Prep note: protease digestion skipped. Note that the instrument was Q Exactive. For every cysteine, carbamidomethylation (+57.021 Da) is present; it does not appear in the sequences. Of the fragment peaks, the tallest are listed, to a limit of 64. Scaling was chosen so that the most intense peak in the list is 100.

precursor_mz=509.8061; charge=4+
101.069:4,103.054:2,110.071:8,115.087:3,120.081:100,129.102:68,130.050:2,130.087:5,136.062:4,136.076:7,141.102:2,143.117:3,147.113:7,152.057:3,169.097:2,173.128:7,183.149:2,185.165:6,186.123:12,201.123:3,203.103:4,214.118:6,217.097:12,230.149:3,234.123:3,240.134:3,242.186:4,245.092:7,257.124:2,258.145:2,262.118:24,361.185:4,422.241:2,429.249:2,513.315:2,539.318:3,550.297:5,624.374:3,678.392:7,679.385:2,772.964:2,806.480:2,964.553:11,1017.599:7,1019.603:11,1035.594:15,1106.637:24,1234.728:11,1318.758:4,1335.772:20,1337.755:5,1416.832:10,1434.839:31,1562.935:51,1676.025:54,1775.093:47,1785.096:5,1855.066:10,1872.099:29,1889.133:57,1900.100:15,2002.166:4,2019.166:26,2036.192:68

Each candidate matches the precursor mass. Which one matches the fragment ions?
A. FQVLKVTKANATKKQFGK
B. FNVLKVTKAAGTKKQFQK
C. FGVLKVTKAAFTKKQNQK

B (FNVLKVTKAAGTKKQFQK).

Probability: 0.99
Ion assignments: 101.07 is Imm-Q, 120.08 is Imm-F, 129.10 is y1-H2O, 130.09 is y1-NH3, 147.11 is y1, 173.13 is internal VT-CO, 186.12 is internal NV-CO, 201.12 is internal VT, 214.12 is internal NV, 230.15 is internal TK, 234.12 is a2, 242.19 is internal LK, 245.09 is b2-NH3, 258.15 is y2-NH3, 262.12 is b2, 361.19 is b3, 422.24 is y3, 550.30 is y4, 678.39 is y5, 772.96 is y14-H2O++, 806.48 is y6, 964.55 is y8, 1035.59 is y9, 1106.64 is y10, 1234.73 is y11, 1318.76 is y12-NH3, 1335.77 is y12, 1416.83 is y13-H2O, 1434.84 is y13, 1562.94 is y14, 1676.03 is y15, 1775.09 is y16, 1872.10 is b17-H2O, 1889.13 is y17, 2036.19 is p